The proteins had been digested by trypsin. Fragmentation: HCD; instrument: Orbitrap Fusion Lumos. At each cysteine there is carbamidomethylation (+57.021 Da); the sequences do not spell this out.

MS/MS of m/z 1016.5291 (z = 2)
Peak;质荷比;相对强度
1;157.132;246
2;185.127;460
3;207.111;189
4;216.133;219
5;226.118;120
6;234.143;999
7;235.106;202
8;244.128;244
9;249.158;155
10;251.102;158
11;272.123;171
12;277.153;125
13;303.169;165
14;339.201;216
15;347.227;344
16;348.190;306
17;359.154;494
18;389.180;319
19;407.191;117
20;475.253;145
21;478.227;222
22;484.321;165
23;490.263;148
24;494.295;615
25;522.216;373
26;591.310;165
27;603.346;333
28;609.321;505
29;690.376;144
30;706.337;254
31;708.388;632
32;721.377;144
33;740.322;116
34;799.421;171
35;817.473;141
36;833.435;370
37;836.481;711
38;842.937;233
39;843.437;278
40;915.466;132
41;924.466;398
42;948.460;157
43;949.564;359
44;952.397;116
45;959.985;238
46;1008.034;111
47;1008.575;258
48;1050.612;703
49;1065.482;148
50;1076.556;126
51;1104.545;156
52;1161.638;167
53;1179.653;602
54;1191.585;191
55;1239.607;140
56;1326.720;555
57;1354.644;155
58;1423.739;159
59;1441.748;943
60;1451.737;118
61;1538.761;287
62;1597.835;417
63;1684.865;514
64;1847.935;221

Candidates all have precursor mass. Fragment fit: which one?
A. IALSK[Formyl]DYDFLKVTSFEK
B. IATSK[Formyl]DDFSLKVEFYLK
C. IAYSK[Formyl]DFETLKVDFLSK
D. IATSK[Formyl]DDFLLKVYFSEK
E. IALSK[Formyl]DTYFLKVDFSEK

The peptide is IAYSK[Formyl]DFETLKVDFLSK (C). Matched b and y ions: 4 for A, 4 for B, 25 for C, 4 for D and 4 for E.

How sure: very likely, 90%
What each peak is:
157.132 → a2+
185.127 → b2+
207.111 → AY-CO internal
216.133 → y2-H2O+
226.118 → SK[Formyl]-H2O internal
234.143 → y2+
235.106 → AY internal
244.128 → SK[Formyl] internal
251.102 → YS internal
272.123 → K[Formyl]D internal
347.227 → y3+
348.190 → b3+
359.154 → SK[Formyl]D internal
389.180 → YSK[Formyl]-H2O internal
407.191 → YSK[Formyl] internal
475.253 → VDFL internal
478.227 → AYSK[Formyl] internal
490.263 → KVDF internal
494.295 → y4+
522.216 → YSK[Formyl]D internal
591.310 → b5+
609.321 → y5+
690.376 → y6-H2O+
706.337 → b6+
708.388 → y6+
721.377 → y12++
799.421 → y13++
836.481 → y7+
842.937 → y14++
843.437 → y14++ 13C
915.466 → y15-H2O++
924.466 → y15++
949.564 → y8+
959.985 → y16++
1050.612 → y9+
1065.482 → b9-H2O+
1161.638 → y10-H2O+
1179.653 → y10+
1326.720 → y11+
1423.739 → b12+
1441.748 → y12+
1538.761 → b13+
1597.835 → y13+
1684.865 → y14+
1847.935 → y15+